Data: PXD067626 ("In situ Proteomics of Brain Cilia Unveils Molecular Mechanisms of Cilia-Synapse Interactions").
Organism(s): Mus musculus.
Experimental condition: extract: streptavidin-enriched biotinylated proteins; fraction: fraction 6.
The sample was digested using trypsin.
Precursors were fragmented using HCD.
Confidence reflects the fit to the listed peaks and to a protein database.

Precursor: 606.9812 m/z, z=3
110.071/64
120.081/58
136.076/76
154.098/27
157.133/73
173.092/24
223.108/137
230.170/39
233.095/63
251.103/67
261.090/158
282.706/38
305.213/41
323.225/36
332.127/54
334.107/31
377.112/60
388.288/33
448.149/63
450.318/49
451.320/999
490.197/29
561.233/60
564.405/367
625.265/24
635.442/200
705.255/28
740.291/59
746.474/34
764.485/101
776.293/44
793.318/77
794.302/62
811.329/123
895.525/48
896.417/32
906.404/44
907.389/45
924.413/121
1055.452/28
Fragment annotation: 451.320 -> y1, 564.405 -> y2, 635.442 -> y3, 261.090 -> internal ME, 223.108 -> a2, 811.329 -> b7, 924.413 -> b8, 764.485 -> y4, 793.318 -> b7-H2O, 136.076 -> imm Y, 251.103 -> b2, 448.149 -> internal NM(ox)DA, 233.095 -> b2-H2O, 794.302 -> b7-NH3, 377.112 -> internal NM(ox)D, 740.291 -> b6, 332.127 -> internal MEA, 895.525 -> y5, 907.389 -> b8-NH3, 906.404 -> b8-H2O, 305.213 -> tag ion, 282.706 -> y2++, 746.474 -> y4-H2O, 896.417 -> a8, 334.107 -> internal M(ox)DA, 490.197 -> internal LNM(ox)D, 1055.452 -> b9, 625.265 -> b5
Best candidate: SYLNM(ox)DAIMEAIK(tmtpro)
Match confidence: 99%
Next best: -
Elemental formula: C73[13C]7H132N16[15N]2O25S2 | Theoretical neutral mass: 1817.9228 Da | Mass error: -0.6 ppm | Bond coverage: 9 of 12 | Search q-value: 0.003 | Protein: Propionyl-CoA carboxylase alpha chain, mitochondrial (Pcca, Q91ZA3) | Position in protein: 116-128 | Organism: Mus musculus | Order taken from the database: S1-Y2, L3-M5